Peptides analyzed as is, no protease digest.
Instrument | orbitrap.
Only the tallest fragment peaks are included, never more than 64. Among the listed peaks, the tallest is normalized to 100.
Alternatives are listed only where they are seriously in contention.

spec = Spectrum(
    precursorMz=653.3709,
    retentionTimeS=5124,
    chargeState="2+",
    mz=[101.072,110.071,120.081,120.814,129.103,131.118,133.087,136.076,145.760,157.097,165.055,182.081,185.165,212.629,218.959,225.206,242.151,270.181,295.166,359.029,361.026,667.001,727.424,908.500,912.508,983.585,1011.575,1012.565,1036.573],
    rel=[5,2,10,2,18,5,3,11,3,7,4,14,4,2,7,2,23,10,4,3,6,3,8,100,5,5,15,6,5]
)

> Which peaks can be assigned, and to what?
908.500 [y8] | 242.151 [int IQ] | 129.103 [a2] | 1011.575 [b10] | 182.081 [y1] | 136.076 [imm Y] | 120.081 [imm F] | 270.181 [b3] | 157.097 [b2] | 912.508 [b9] | 983.585 [a10] | 101.072 [imm Q] | 295.166 [y2]

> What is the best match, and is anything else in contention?
1. GVIQPGRGFVLY (confidence 0.99)

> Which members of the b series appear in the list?
b2, b3, b9 and b10.